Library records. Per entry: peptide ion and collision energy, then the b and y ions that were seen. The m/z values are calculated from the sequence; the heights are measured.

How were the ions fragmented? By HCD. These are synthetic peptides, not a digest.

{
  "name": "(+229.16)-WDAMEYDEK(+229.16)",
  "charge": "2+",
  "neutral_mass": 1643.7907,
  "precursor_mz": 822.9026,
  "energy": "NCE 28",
  "peakList": [[376.276,35,"y1"],[416.250,27,"b1"],[505.318,100,"y2"],[531.276,72,"b2"],[602.314,19,"b3"],[620.345,15,"y3"],[733.354,18,"b4"],[783.409,27,"y4"],[862.397,32,"b5"],[912.451,19,"y5"],[1025.460,8,"b6"],[1043.492,16,"y6"],[1114.529,39,"y7"],[1140.487,49,"b7"],[1229.556,18,"y8"],[1269.530,11,"b8"]]
}

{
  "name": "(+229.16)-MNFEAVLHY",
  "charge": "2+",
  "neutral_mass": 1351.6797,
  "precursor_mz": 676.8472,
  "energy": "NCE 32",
  "peakList": [[319.140,64,"y2"],[361.211,4,"b1"],[432.224,11,"y3"],[475.254,4,"b2"],[531.293,1,"y4"],[586.310,12,"b8 2+"],[602.330,2,"y5"],[622.322,7,"b3"],[751.365,27,"b4"],[822.402,74,"b5"],[921.470,100,"b6"],[1034.554,76,"b7"]]
}

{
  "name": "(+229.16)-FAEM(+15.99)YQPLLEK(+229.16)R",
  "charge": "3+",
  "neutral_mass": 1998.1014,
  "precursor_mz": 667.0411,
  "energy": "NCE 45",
  "peakList": [[175.119,36,"y1"],[266.692,26,"y2 2+"],[331.213,1,"y3 2+"],[377.239,45,"b1"],[387.755,2,"y4 2+"],[448.276,54,"b2"],[492.824,19,"y6 2+"],[532.377,24,"y2"],[556.853,3,"y7 2+"],[577.318,100,"b3"],[638.385,4,"y8 2+"],[724.354,13,"b4"],[774.503,8,"y4"],[887.417,2,"b5"],[887.588,7,"y5"],[984.640,45,"y6"],[1112.699,5,"y7"],[1275.762,6,"y8"],[1551.840,1,"y10"],[1622.877,5,"y11"]]
}

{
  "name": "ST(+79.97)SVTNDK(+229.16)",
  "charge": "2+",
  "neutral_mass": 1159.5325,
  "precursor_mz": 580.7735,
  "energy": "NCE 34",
  "peakList": [[269.053,6,"b2"],[353.700,4,"y4 2+"],[376.276,31,"y1"],[491.303,27,"y2"],[605.346,47,"y3"],[706.393,100,"y4"],[805.462,13,"y5"],[892.494,8,"y6"]]
}

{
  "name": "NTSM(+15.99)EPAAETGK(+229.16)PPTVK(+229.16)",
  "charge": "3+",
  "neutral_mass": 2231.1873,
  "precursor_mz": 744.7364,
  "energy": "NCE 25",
  "peakList": [[216.098,9,"b2"],[303.130,2,"b3"],[376.276,3,"y1"],[385.752,17,"y5 2+"],[450.165,3,"b4"],[579.208,16,"b5"],[592.892,7,"y7 2+"],[643.416,12,"y8 2+"],[707.937,16,"y9 2+"],[731.856,16,"b12 2+"],[743.456,10,"y10 2+"],[770.497,33,"y5"],[778.974,5,"y11 2+"],[818.335,2,"b8"],[827.501,100,"y12 2+"],[892.022,19,"y13 2+"],[965.540,10,"y14 2+"],[1009.056,10,"y15 2+"],[1048.425,2,"b10"],[1462.704,3,"b12"]]
}

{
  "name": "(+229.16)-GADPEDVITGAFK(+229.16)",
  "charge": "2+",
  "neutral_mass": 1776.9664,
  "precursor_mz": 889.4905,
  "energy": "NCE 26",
  "peakList": [[287.192,1,"b1"],[358.229,3,"b2"],[376.276,5,"y1"],[473.256,100,"b3"],[523.344,5,"y2"],[594.381,2,"y3"],[651.403,5,"y4"],[699.351,3,"b5"],[752.450,7,"y5"],[814.378,17,"b6"],[865.534,5,"y6"],[913.446,4,"b7"],[964.603,14,"y7"],[1026.531,4,"b8"],[1079.630,2,"y8"],[1127.578,2,"b9"],[1255.637,2,"b11"],[1305.725,52,"y10"],[1402.705,3,"b12"],[1420.752,2,"y11"]]
}

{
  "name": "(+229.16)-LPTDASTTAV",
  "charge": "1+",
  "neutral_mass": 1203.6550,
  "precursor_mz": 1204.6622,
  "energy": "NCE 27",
  "peakList": [[343.254,66,"b1"],[440.307,3,"b2"],[541.355,10,"b3"],[656.382,100,"b4"],[727.419,26,"b5"],[814.451,25,"b6"],[862.415,63,"y9"],[915.498,27,"b7"],[1016.546,34,"b8"],[1087.583,48,"b9"]]
}

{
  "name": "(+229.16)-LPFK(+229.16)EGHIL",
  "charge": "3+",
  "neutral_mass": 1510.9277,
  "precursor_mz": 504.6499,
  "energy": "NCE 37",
  "peakList": [[132.102,1,"y1"],[245.186,6,"y2"],[343.254,26,"b1"],[382.245,1,"y3"],[472.820,17,"b4 2+"],[537.342,22,"b5 2+"],[565.852,100,"b6 2+"],[585.348,2,"y8 2+"],[634.382,24,"b7 2+"]]
}

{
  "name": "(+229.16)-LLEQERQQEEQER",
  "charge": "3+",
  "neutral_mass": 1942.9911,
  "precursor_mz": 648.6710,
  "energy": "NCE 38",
  "peakList": [[175.119,100,"y1"],[304.162,8,"y2"],[343.254,29,"b1"],[432.220,25,"y3"],[456.338,34,"b2"],[499.795,21,"b6 2+"],[551.765,22,"y8 2+"],[561.263,24,"y4"],[563.825,6,"b7 2+"],[585.381,41,"b3"],[616.287,4,"y9 2+"],[627.854,16,"b8 2+"],[680.316,25,"y10 2+"],[690.305,18,"y5"],[692.375,28,"b9 2+"],[713.440,19,"b4"],[744.837,7,"y11 2+"],[756.896,37,"b10 2+"],[801.379,26,"y12 2+"],[818.364,13,"y6"],[820.926,26,"b11 2+"],[842.482,14,"b5"],[885.447,33,"b12 2+"],[946.422,13,"y7"]]
}

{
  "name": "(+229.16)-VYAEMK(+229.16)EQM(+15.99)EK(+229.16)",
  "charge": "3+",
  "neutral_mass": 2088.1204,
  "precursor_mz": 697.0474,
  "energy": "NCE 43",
  "peakList": [[329.239,100,"b1"],[376.276,63,"y1"],[492.302,43,"b2"],[505.318,31,"y2"],[563.339,31,"b3"],[590.844,16,"b6 2+"],[652.354,7,"y3"],[655.365,36,"b7 2+"],[692.382,54,"b4"],[699.380,10,"y7 2+"],[719.394,15,"b8 2+"],[799.420,3,"y9 2+"],[823.422,18,"b5"],[857.433,4,"b10 2+"]]
}

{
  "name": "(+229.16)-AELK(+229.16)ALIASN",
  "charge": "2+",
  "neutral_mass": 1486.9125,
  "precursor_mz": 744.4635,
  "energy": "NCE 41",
  "peakList": [[133.061,10,"y1"],[220.093,9,"y2"],[291.130,2,"y3"],[301.207,15,"b1"],[430.250,27,"b2"],[486.318,85,"b5 2+"],[542.860,100,"b6 2+"],[599.402,35,"b7 2+"],[634.921,15,"b8 2+"],[678.437,4,"b9 2+"],[900.592,6,"b4"],[945.593,1,"y7"],[971.629,4,"b5"],[1084.713,3,"b6"]]
}

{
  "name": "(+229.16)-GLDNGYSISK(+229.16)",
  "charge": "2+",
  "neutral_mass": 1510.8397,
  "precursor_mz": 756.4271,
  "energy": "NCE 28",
  "peakList": [[287.192,6,"b1"],[376.276,20,"y1"],[400.276,14,"b2"],[463.308,33,"y2"],[515.303,100,"b3"],[576.392,11,"y3"],[629.346,18,"b4"],[663.424,19,"y4"],[686.367,10,"b5"],[826.487,8,"y5"],[849.430,19,"b6"],[883.509,19,"y6"],[936.462,16,"b7"],[997.552,75,"y7"],[1049.547,12,"b8"],[1112.578,15,"y8"],[1136.578,7,"b9"]]
}

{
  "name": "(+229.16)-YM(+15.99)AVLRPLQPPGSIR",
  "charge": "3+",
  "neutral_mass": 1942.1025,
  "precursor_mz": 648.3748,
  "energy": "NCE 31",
  "peakList": [[175.119,100,"y1"],[490.283,50,"b6 2+"],[617.375,50,"y11 2+"],[626.362,100,"y6"],[659.381,75,"b9 2+"],[702.428,25,"y13 2+"],[710.374,25,"b4"],[828.461,50,"b13 2+"],[885.003,25,"b14 2+"],[964.557,100,"y9"]]
}